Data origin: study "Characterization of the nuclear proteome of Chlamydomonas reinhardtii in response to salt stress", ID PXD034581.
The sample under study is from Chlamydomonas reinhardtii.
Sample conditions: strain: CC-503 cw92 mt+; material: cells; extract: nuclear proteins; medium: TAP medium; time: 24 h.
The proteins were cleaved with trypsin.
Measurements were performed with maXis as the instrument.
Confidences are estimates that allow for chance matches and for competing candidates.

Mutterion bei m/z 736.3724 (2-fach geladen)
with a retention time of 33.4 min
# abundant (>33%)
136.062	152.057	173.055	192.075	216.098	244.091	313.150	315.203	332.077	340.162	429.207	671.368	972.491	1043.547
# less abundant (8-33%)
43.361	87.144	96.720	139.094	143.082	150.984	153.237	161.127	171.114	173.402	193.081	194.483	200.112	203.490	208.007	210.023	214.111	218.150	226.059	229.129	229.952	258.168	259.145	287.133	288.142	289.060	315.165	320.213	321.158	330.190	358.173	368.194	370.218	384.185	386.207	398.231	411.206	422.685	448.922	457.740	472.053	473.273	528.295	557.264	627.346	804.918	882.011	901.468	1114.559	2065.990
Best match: ASGAAAAAETPTGTPAK 99%
Mods: none
Molecular formula: C61H102N18O24
Calculated monoisotopic mass: 1470.7314 Da
Cleavages seen: 10 of 16
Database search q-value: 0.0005
Protein: DDT domain-containing protein (CHLRE_09g400000v5, A0A2K3DCW4)
Location: 899-915
Neutral mass: 1470.730 Da
Stretches of unproven order: A1-G3, E9-T10, P11-T12, G13-T14, A16-K17
Explained peaks: {"216.098": "b_3", "218.150": "y_2", "287.133": "b_4", "315.203": "y_3", "340.162": "b_5-H2O", "358.173": "b_5", "411.206": "b_6-H2O", "429.207": "b_6", "473.273": "y_5", "671.368": "y_7", "901.468": "y_9", "972.491": "y_10", "1043.547": "y_11", "1114.559": "y_12"}